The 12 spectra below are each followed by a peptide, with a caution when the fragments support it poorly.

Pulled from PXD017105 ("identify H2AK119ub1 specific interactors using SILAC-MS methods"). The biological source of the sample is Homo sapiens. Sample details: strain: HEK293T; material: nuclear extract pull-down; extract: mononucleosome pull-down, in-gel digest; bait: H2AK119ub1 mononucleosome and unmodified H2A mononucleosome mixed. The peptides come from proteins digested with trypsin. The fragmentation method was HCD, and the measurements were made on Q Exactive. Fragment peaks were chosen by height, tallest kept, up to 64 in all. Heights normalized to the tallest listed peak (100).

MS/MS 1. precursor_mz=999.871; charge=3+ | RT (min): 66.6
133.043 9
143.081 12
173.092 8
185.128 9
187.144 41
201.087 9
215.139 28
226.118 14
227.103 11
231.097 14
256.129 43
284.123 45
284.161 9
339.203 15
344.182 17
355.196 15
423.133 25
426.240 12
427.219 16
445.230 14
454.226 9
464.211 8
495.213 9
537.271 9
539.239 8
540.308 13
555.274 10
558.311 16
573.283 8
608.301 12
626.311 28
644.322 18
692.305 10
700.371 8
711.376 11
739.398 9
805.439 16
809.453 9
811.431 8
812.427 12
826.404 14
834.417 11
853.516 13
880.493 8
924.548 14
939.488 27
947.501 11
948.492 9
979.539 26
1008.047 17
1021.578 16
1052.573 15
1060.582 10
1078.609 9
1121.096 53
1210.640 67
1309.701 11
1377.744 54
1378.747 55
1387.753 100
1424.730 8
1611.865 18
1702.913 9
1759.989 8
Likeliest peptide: AAESLTAIPEPASPQLLE[Carbamidomethyl]TPIHASQIQK
Confidence: speculative
Fragment ions:
133.043 9 ?
143.081 12 b2
173.092 8 ?
185.128 9 ?
187.144 41 ?
201.087 9 ?
215.139 28 ?
226.118 14 ?
227.103 11 ?
231.097 14 ?
256.129 43 ?
284.123 45 ?
284.161 9 ?
339.203 15 ?
344.182 17 ?
355.196 15 ?
423.133 25 ?
426.240 12 ?
427.219 16 ?
445.230 14 ?
454.226 9 b5-H2O
464.211 8 ?
495.213 9 ?
537.271 9 ?
539.239 8 ?
540.308 13 ?
555.274 10 b6-H2O
558.311 16 ?
573.283 8 b6
608.301 12 ?
626.311 28 b7-H2O
644.322 18 b7
692.305 10 ?
700.371 8 ?
711.376 11 ?
739.398 9 b8-H2O
805.439 16 ?
809.453 9 ?
811.431 8 y7
812.427 12 ?
826.404 14 ?
834.417 11 ?
853.516 13 ?
880.493 8 y15²⁺
924.548 14 ?
939.488 27 ?
947.501 11 ?
948.492 9 ?
979.539 26 ?
1008.047 17 y18²⁺
1021.578 16 y9
1052.573 15 ?
1060.582 10 ?
1078.609 9 ?
1121.096 53 y20²⁺
1210.640 67 ?
1309.701 11 ?
1377.744 54 ?
1378.747 55 ?
1387.753 100 ?
1424.730 8 ?
1611.865 18 ?
1702.913 9 ?
1759.989 8 y15

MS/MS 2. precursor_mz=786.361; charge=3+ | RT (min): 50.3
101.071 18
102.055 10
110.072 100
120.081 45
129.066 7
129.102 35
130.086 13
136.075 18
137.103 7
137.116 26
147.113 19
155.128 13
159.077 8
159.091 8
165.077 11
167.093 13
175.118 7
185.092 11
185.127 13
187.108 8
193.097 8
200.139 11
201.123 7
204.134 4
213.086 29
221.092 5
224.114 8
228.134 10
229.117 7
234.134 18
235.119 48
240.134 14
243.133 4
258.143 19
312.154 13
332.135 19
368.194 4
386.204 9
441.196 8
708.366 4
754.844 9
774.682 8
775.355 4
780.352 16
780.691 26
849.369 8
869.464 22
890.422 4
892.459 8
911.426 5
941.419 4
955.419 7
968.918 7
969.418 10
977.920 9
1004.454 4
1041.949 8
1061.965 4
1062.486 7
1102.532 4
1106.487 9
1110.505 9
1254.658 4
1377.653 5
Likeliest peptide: HPDVEVD[Carbamidomethyl]GFSELRWDDQQK
Confidence: speculative
Lower-ranked matches: HPDVEVDGFSELRWD[Carbamidomethyl]DQQK [speculative]; HPDVEVDGFSELRWDD[Carbamidomethyl]QQK [speculative]; HPDVEVDGFSE[Carbamidomethyl]LRWDDQQK [speculative]
Fragment ions for the leading candidate:
101.071 18 immonium Q
102.055 10 immonium E
110.072 100 immonium H
120.081 45 immonium F
129.066 7 ?
129.102 35 y1-H2O
130.086 13 y1-NH3
136.075 18 ?
137.103 7 ?
137.116 26 ?
147.113 19 y1
155.128 13 ?
159.077 8 ?
159.091 8 immonium W
165.077 11 ?
167.093 13 ?
175.118 7 ?
185.092 11 internal PD-CO
185.127 13 ?
187.108 8 ?
193.097 8 ?
200.139 11 ?
201.123 7 internal VE-CO
204.134 4 ?
213.086 29 internal PD
221.092 5 ?
224.114 8 ?
228.134 10 ?
229.117 7 internal VE
234.134 18 ?
235.119 48 b2
240.134 14 ?
243.133 4 internal EL
258.143 19 y2-NH3
312.154 13 internal PDV
332.135 19 b3-H2O
368.194 4 ?
386.204 9 y3-NH3
441.196 8 internal PDVE
708.366 4 ?
754.844 9 y12²⁺
774.682 8 ?
775.355 4 ?
780.352 16 prec-H2O³⁺
780.691 26 prec-NH3³⁺
849.369 8 b7
869.464 22 ?
890.422 4 y14²⁺
892.459 8 ?
911.426 5 b15-H2O²⁺
941.419 4 ?
955.419 7 ?
968.918 7 b16-H2O²⁺
969.418 10 b16-NH3²⁺
977.920 9 b16²⁺
1004.454 4 y16²⁺
1041.949 8 b17²⁺
1061.965 4 y17²⁺
1062.486 7 ?
1102.532 4 ?
1106.487 9 ?
1110.505 9 y18²⁺
1254.658 4 ?
1377.653 5 ?

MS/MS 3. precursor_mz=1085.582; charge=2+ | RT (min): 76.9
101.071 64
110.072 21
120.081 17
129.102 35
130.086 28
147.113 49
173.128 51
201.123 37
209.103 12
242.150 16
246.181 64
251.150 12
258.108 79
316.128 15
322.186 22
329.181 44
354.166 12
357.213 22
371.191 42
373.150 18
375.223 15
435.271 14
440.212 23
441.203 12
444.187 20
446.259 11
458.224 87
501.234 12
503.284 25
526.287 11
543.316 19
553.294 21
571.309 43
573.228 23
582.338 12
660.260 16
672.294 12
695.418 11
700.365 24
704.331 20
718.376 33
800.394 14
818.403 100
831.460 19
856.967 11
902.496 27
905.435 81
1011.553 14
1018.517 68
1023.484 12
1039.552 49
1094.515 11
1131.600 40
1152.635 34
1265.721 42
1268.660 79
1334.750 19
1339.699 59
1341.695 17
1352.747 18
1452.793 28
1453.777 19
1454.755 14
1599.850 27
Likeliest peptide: SLQELFLAHILSPW[Dioxidation]GAEVK
Confidence: good
Fragment ions:
101.071 64 immonium Q
110.072 21 immonium H
120.081 17 immonium F
129.102 35 y1-H2O
130.086 28 y1-NH3
147.113 49 y1
173.128 51 a2
201.123 37 b2
209.103 12 internal AH
242.150 16 internal LQ
246.181 64 y2
251.150 12 internal HI
258.108 79 internal QE
316.128 15 internal PW[Dioxidation]
322.186 22 internal LAH
329.181 44 b3
354.166 12 ?
357.213 22 y3-H2O
371.191 42 internal LQE
373.150 18 internal PW[Dioxidation]G
375.223 15 y3
435.271 14 internal LAHI
440.212 23 b4-H2O
441.203 12 ?
444.187 20 internal PW[Dioxidation]GA
446.259 11 y4
458.224 87 b4
501.234 12 ?
503.284 25 y5
526.287 11 ?
543.316 19 a5
553.294 21 b5-H2O
571.309 43 b5
573.228 23 internal PW[Dioxidation]GAE
582.338 12 ?
660.260 16 ?
672.294 12 internal PW[Dioxidation]GAEV
695.418 11 ?
700.365 24 b6-H2O
704.331 20 ?
718.376 33 b6
800.394 14 y7-H2O
818.403 100 y7
831.460 19 b7
856.967 11 y15²⁺
902.496 27 b8
905.435 81 y8
1011.553 14 a9
1018.517 68 y9
1023.484 12 ?
1039.552 49 b9
1094.515 11 ?
1131.600 40 y10
1152.635 34 b10
1265.721 42 b11
1268.660 79 y11
1334.750 19 b12-H2O
1339.699 59 y12
1341.695 17 ?
1352.747 18 b12
1452.793 28 y13
1453.777 19 ?
1454.755 14 ?
1599.850 27 y14

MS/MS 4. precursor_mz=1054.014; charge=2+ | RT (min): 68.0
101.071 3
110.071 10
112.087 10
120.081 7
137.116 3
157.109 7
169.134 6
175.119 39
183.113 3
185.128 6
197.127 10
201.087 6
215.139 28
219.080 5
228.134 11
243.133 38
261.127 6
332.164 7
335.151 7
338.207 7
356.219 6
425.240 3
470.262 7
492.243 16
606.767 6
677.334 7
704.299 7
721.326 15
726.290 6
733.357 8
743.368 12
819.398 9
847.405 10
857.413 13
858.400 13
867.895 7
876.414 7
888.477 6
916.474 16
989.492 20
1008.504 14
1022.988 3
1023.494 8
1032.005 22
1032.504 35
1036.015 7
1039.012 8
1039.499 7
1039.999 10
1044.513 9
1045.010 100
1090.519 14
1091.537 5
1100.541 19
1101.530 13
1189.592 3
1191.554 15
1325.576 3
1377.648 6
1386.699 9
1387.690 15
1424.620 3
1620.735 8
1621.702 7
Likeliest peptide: ELLNPVVEFVSHPSTTC[Carbamidomethyl]R, carrying a sodium ion in place of a proton (+21.982 Da) at an undetermined site
Confidence: good
Fragment ions:
101.071 3 ?
110.071 10 immonium H
112.087 10 immonium R-NH3
120.081 7 immonium F
137.116 3 ?
157.109 7 y1-H2O
169.134 6 internal PV-CO
175.119 39 y1
183.113 3 ?
185.128 6 ?
197.127 10 internal PV
201.087 6 ?
215.139 28 a2
219.080 5 ?
228.134 11 internal LN
243.133 38 b2
261.127 6 ?
332.164 7 ?
335.151 7 y2
338.207 7 b3-H2O
356.219 6 b3
425.240 3 ?
470.262 7 b4
492.243 16 ?
606.767 6 ?
677.334 7 ?
704.299 7 y6-NH3
721.326 15 y6
726.290 6 ?
733.357 8 ?
743.368 12 ?
819.398 9 y14²⁺
847.405 10 ?
857.413 13 ?
858.400 13 y7
867.895 7 y15-NH3²⁺
876.414 7 y15²⁺
888.477 6 a8
916.474 16 b8
989.492 20 y17²⁺
1008.504 14 ?
1022.988 3 ?
1023.494 8 ?
1032.005 22 ?
1032.504 35 ?
1036.015 7 ?
1039.012 8 ?
1039.499 7 ?
1039.999 10 ?
1044.513 9 ?
1045.010 100 prec-H2O²⁺
1090.519 14 ?
1091.537 5 ?
1100.541 19 ?
1101.530 13 ?
1189.592 3 ?
1191.554 15 y10
1325.576 3 y11-NH3
1377.648 6 ?
1386.699 9 b12
1387.690 15 ?
1424.620 3 y12-NH3
1620.735 8 y14-NH3
1621.702 7 ?

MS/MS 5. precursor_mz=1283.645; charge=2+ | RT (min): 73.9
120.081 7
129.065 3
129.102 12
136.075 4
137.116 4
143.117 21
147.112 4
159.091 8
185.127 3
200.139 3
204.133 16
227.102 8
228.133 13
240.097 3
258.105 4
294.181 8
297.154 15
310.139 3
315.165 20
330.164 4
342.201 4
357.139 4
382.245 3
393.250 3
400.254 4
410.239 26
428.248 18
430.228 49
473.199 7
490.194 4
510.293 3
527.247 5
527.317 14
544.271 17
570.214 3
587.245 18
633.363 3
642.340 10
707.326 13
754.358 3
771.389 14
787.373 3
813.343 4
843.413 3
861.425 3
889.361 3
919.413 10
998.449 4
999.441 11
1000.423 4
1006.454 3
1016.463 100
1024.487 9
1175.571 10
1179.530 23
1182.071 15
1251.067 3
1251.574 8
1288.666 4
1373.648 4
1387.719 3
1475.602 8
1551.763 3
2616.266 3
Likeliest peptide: [Carbamidomethyl]-LGSLVDEFKELVYPPDYNPEGK
Confidence: fair
Fragment ions:
120.081 7 immonium F
129.065 3 ?
129.102 12 y1-H2O
136.075 4 immonium Y
137.116 4 ?
143.117 21 a1
147.112 4 y1
159.091 8 ?
185.127 3 ?
200.139 3 a2
204.133 16 y2
227.102 8 internal PE
228.133 13 b2
240.097 3 ?
258.105 4 ?
294.181 8 ?
297.154 15 b3-H2O
310.139 3 internal PPD
315.165 20 b3
330.164 4 ?
342.201 4 internal ELV
357.139 4 ?
382.245 3 ?
393.250 3 ?
400.254 4 a4
410.239 26 b4-H2O
428.248 18 b4
430.228 49 y4
473.199 7 internal YPPD
490.194 4 internal PDYN
510.293 3 ?
527.247 5 y5-NH3
527.317 14 b5
544.271 17 y5
570.214 3 ?
587.245 18 internal PPDYN
633.363 3 ?
642.340 10 b6
707.326 13 ?
754.358 3 ?
771.389 14 b7
787.373 3 ?
813.343 4 ?
843.413 3 ?
861.425 3 ?
889.361 3 ?
919.413 10 y8
998.449 4 y9-H2O
999.441 11 y9-NH3
1000.423 4 ?
1006.454 3 ?
1016.463 100 y9
1024.487 9 ?
1175.571 10 ?
1179.530 23 y10
1182.071 15 b20²⁺
1251.067 3 ?
1251.574 8 ?
1288.666 4 b11
1373.648 4 ?
1387.719 3 ?
1475.602 8 ?
1551.763 3 ?
2616.266 3 ?

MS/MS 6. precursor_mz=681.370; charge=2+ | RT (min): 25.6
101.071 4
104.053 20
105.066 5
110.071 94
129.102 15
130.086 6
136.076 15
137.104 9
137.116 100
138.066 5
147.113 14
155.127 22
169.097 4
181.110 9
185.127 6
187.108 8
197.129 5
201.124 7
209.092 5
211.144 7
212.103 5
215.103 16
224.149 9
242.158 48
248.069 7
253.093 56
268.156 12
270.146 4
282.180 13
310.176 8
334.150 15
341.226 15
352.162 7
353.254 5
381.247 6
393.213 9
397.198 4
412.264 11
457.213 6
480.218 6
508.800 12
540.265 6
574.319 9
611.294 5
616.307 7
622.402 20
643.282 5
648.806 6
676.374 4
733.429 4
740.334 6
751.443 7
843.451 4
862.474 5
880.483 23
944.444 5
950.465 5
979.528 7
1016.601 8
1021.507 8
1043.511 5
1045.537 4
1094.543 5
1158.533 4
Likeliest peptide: VDMK[Label:13C(6)15N(2)]EEPLAVSK[Label:13C(6)15N(2)]
Confidence: firm
Fragment ions:
101.071 4 ?
104.053 20 immonium M
105.066 5 ?
110.071 94 ?
129.102 15 ?
130.086 6 ?
136.076 15 ?
137.104 9 ?
137.116 100 y1-H2O
138.066 5 ?
147.113 14 ?
155.127 22 y1
169.097 4 ?
181.110 9 ?
185.127 6 ?
187.108 8 a2
197.129 5 ?
201.124 7 ?
209.092 5 ?
211.144 7 ?
212.103 5 ?
215.103 16 b2
224.149 9 y2-H2O
242.158 48 y2
248.069 7 ?
253.093 56 ?
268.156 12 ?
270.146 4 ?
282.180 13 internal PLA
310.176 8 ?
334.150 15 ?
341.226 15 y3
352.162 7 ?
353.254 5 ?
381.247 6 internal PLAV
393.213 9 ?
397.198 4 internal MK[Label:13C(6)15N(2)]E
412.264 11 y4
457.213 6 ?
480.218 6 ?
508.800 12 y9²⁺
540.265 6 ?
574.319 9 y10²⁺
611.294 5 b5
616.307 7 ?
622.402 20 y6
643.282 5 ?
648.806 6 ?
676.374 4 ?
733.429 4 y7-H2O
740.334 6 b6
751.443 7 y7
843.451 4 ?
862.474 5 y8-H2O
880.483 23 y8
944.444 5 ?
950.465 5 b8
979.528 7 ?
1016.601 8 y9
1021.507 8 b9
1043.511 5 ?
1045.537 4 ?
1094.543 5 ?
1158.533 4 ?

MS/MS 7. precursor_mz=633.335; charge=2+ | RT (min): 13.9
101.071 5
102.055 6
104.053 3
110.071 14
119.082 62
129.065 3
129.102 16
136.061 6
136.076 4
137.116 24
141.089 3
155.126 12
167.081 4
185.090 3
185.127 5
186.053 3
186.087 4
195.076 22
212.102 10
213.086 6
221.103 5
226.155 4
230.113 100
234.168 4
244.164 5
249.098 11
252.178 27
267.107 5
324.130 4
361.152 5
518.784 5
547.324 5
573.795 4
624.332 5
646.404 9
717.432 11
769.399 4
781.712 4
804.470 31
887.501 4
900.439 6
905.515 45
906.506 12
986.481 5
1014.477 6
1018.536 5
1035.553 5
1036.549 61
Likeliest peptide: TQMTSAVR[Label:13C(6)15N(4)]EPK[Label:13C(6)15N(2)]
Confidence: firm
Fragment ions:
101.071 5 immonium Q
102.055 6 immonium E
104.053 3 immonium M
110.071 14 ?
119.082 62 ?
129.065 3 ?
129.102 16 ?
136.061 6 ?
136.076 4 ?
137.116 24 y1-H2O
141.089 3 ?
155.126 12 y1
167.081 4 ?
185.090 3 ?
185.127 5 ?
186.053 3 ?
186.087 4 ?
195.076 22 ?
212.102 10 b2-H2O
213.086 6 b2-NH3
221.103 5 ?
226.155 4 ?
230.113 100 b2
234.168 4 y2-H2O
244.164 5 ?
249.098 11 ?
252.178 27 y2
267.107 5 ?
324.130 4 ?
361.152 5 b3
518.784 5 y9²⁺
547.324 5 y4
573.795 4 y10-H2O²⁺
624.332 5 prec-H2O²⁺
646.404 9 y5
717.432 11 y6
769.399 4 ?
781.712 4 ?
804.470 31 y7
887.501 4 y8-H2O
900.439 6 ?
905.515 45 y8
906.506 12 ?
986.481 5 ?
1014.477 6 b9
1018.536 5 y9-H2O
1035.553 5 ?
1036.549 61 y9

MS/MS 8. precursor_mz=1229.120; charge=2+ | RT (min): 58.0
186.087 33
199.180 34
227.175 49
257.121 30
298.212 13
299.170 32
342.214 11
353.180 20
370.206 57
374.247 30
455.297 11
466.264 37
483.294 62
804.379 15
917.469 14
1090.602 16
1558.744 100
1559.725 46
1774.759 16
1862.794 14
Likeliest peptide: IIANALSSEPAC[Carbamidomethyl]LAEIEED[Carbamidomethyl]KAR
Confidence: speculative
Lower-ranked matches: IIANALSSEPAC[Carbamidomethyl]LAEIEE[Carbamidomethyl]DKAR [speculative]; IIANALSSEPAC[Carbamidomethyl]LAEIE[Carbamidomethyl]EDKAR [speculative]
Fragment ions for the leading candidate:
186.087 33 internal AN
199.180 34 a2
227.175 49 b2
257.121 30 internal ANA
298.212 13 b3
299.170 32 internal IAN
342.214 11 ?
353.180 20 ?
370.206 57 internal IANA
374.247 30 y3
455.297 11 a5
466.264 37 b5-NH3
483.294 62 b5
804.379 15 y6
917.469 14 y7
1090.602 16 ?
1558.744 100 y13
1559.725 46 ?
1774.759 16 ?
1862.794 14 ?

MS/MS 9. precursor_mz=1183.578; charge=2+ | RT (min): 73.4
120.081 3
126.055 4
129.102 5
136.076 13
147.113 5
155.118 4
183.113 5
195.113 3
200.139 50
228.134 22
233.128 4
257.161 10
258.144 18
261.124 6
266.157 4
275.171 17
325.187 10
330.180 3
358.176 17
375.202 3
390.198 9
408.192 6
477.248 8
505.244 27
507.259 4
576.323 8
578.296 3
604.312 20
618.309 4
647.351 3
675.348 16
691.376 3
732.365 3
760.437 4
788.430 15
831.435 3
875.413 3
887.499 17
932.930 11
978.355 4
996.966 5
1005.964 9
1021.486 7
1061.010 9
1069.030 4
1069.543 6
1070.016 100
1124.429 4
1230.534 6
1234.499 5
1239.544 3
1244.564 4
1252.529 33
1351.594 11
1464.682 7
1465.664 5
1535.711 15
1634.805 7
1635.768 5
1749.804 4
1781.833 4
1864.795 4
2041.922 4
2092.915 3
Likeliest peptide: NIPPYFVALVPQEEELDDQK and a sodium ion in place of a proton (+21.982 Da), position not fixed by the fragments
Confidence: good
Fragment ions:
120.081 3 immonium F
126.055 4 ?
129.102 5 y1-H2O
136.076 13 immonium Y
147.113 5 y1
155.118 4 ?
183.113 5 ?
195.113 3 internal PP
200.139 50 a2
228.134 22 b2
233.128 4 internal PY-CO
257.161 10 y2-H2O
258.144 18 y2-NH3
261.124 6 internal PY
266.157 4 ?
275.171 17 y2
325.187 10 b3
330.180 3 ?
358.176 17 internal PPY
375.202 3 ?
390.198 9 y3
408.192 6 internal PYF
477.248 8 ?
505.244 27 internal PPYF
507.259 4 internal PYFV
576.323 8 ?
578.296 3 internal PYFVA
604.312 20 internal PPYFV
618.309 4 y5
647.351 3 ?
675.348 16 internal PPYFVA
691.376 3 internal PYFVAL
732.365 3 b6
760.437 4 ?
788.430 15 ?
831.435 3 b7
875.413 3 ?
887.499 17 ?
932.930 11 ?
978.355 4 ?
996.966 5 ?
1005.964 9 ?
1021.486 7 y17²⁺
1061.010 9 y18-H2O²⁺
1069.030 4 ?
1069.543 6 ?
1070.016 100 y18²⁺
1124.429 4 ?
1230.534 6 ?
1234.499 5 ?
1239.544 3 ?
1244.564 4 ?
1252.529 33 y10
1351.594 11 y11
1464.682 7 y12
1465.664 5 ?
1535.711 15 y13
1634.805 7 ?
1635.768 5 ?
1749.804 4 ?
1781.833 4 ?
1864.795 4 ?
2041.922 4 ?
2092.915 3 ?

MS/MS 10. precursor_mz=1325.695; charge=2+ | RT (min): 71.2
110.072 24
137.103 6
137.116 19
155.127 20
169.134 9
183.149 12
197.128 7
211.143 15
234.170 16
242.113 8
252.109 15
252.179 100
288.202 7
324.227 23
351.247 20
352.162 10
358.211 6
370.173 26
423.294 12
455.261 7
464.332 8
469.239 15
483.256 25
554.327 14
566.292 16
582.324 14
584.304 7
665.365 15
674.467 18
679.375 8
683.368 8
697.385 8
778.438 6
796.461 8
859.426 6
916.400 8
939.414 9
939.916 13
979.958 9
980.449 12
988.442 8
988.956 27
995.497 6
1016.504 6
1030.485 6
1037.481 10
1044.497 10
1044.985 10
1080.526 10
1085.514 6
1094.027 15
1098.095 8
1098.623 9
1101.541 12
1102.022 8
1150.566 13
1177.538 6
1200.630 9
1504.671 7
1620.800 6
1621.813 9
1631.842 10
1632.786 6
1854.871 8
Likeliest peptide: VPGSQLTLGYMEEHGFTEPILVPK[Label:13C(6)15N(2)]
Confidence: good
Fragment ions:
110.072 24 immonium H
137.103 6 ?
137.116 19 y1-H2O
155.127 20 y1
169.134 9 a2
183.149 12 internal PI-CO
197.128 7 b2
211.143 15 internal PI
234.170 16 y2-H2O
242.113 8 internal PGS
252.109 15 ?
252.179 100 y2
288.202 7 ?
324.227 23 internal PIL
351.247 20 y3
352.162 10 ?
358.211 6 ?
370.173 26 internal PGSQ
423.294 12 internal PILV
455.261 7 ?
464.332 8 y4
469.239 15 b5
483.256 25 internal PGSQL
554.327 14 a6
566.292 16 ?
582.324 14 b6
584.304 7 internal PGSQLT
665.365 15 b7-H2O
674.467 18 y6
679.375 8 ?
683.368 8 b7
697.385 8 ?
778.438 6 b8-H2O
796.461 8 b8
859.426 6 ?
916.400 8 ?
939.414 9 ?
939.916 13 ?
979.958 9 b18-H2O²⁺
980.449 12 b18-NH3²⁺
988.442 8 ?
988.956 27 b18²⁺
995.497 6 ?
1016.504 6 ?
1030.485 6 ?
1037.481 10 b19²⁺
1044.497 10 ?
1044.985 10 ?
1080.526 10 ?
1085.514 6 b20-NH3²⁺
1094.027 15 b20²⁺
1098.095 8 ?
1098.623 9 ?
1101.541 12 ?
1102.022 8 ?
1150.566 13 b21²⁺
1177.538 6 ?
1200.630 9 ?
1504.671 7 ?
1620.800 6 ?
1621.813 9 ?
1631.842 10 ?
1632.786 6 ?
1854.871 8 ?

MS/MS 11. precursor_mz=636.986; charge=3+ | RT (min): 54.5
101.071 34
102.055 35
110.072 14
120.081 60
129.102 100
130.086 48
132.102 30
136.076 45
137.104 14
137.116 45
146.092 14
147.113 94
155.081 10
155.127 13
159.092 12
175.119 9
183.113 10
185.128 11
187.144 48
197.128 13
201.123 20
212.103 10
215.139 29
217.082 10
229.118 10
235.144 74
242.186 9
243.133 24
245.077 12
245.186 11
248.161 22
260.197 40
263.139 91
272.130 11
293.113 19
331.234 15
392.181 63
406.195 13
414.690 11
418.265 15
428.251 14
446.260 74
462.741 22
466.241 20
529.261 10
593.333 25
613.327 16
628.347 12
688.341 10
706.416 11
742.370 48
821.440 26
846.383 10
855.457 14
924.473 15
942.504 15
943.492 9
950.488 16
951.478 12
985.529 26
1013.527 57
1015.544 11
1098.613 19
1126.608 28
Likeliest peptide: K[Formyl]DEKTDTLEDLFPTTK
Confidence: speculative
Lower-ranked matches: KDEK[Formyl]TDTLEDLFPTTK [speculative]; [Formyl]-KDEKTDTLEDLFPTTK [speculative]
Fragment ions for the leading candidate:
101.071 34 ?
102.055 35 immonium E
110.072 14 ?
120.081 60 immonium F
129.102 100 a1
130.086 48 y1-NH3
132.102 30 ?
136.076 45 ?
137.104 14 ?
137.116 45 ?
146.092 14 ?
147.113 94 y1
155.081 10 ?
155.127 13 ?
159.092 12 ?
175.119 9 ?
183.113 10 ?
185.128 11 ?
187.144 48 ?
197.128 13 ?
201.123 20 ?
212.103 10 ?
215.139 29 ?
217.082 10 ?
229.118 10 ?
235.144 74 ?
242.186 9 ?
243.133 24 ?
245.077 12 ?
245.186 11 ?
248.161 22 y2
260.197 40 ?
263.139 91 ?
272.130 11 ?
293.113 19 ?
331.234 15 ?
392.181 63 ?
406.195 13 ?
414.690 11 b7-H2O²⁺
418.265 15 ?
428.251 14 y4-H2O
446.260 74 y4
462.741 22 ?
466.241 20 ?
529.261 10 b4
593.333 25 y5
613.327 16 ?
628.347 12 ?
688.341 10 ?
706.416 11 y6
742.370 48 ?
821.440 26 y7
846.383 10 b7
855.457 14 ?
924.473 15 ?
942.504 15 ?
943.492 9 ?
950.488 16 y8
951.478 12 ?
985.529 26 ?
1013.527 57 ?
1015.544 11 ?
1098.613 19 ?
1126.608 28 ?

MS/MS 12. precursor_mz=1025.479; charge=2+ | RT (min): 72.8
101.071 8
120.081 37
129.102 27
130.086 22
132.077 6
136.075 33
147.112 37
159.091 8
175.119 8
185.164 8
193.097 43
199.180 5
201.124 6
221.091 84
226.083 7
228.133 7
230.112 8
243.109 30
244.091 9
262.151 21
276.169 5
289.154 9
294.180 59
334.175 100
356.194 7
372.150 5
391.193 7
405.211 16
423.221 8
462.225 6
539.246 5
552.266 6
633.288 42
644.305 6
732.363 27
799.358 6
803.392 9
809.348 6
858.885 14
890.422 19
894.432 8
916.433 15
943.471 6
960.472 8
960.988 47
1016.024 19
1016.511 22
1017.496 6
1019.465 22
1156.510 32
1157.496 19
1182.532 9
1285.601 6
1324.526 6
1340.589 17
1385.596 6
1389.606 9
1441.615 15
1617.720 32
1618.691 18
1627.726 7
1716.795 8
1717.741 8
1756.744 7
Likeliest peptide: GYLVTQDELDQTLEEFK plus a sodium ion in place of a proton (+21.982 Da), site not determined
Confidence: good
Fragment ions:
101.071 8 immonium Q
120.081 37 immonium F
129.102 27 y1-H2O
130.086 22 y1-NH3
132.077 6 ?
136.075 33 immonium Y
147.112 37 y1
159.091 8 ?
175.119 8 ?
185.164 8 ?
193.097 43 a2
199.180 5 ?
201.124 6 internal VT
221.091 84 b2
226.083 7 ?
228.133 7 ?
230.112 8 internal TQ
243.109 30 ?
244.091 9 internal DQ
262.151 21 ?
276.169 5 y2-H2O
289.154 9 ?
294.180 59 y2
334.175 100 b3
356.194 7 ?
372.150 5 ?
391.193 7 ?
405.211 16 y3-H2O
423.221 8 y3
462.225 6 ?
539.246 5 ?
552.266 6 y4
633.288 42 ?
644.305 6 ?
732.363 27 ?
799.358 6 b7
803.392 9 ?
809.348 6 ?
858.885 14 ?
890.422 19 ?
894.432 8 ?
916.433 15 ?
943.471 6 ?
960.472 8 ?
960.988 47 ?
1016.024 19 ?
1016.511 22 ?
1017.496 6 ?
1019.465 22 ?
1156.510 32 b10
1157.496 19 ?
1182.532 9 ?
1285.601 6 ?
1324.526 6 ?
1340.589 17 ?
1385.596 6 ?
1389.606 9 ?
1441.615 15 ?
1617.720 32 y13
1618.691 18 ?
1627.726 7 ?
1716.795 8 y14
1717.741 8 ?
1756.744 7 ?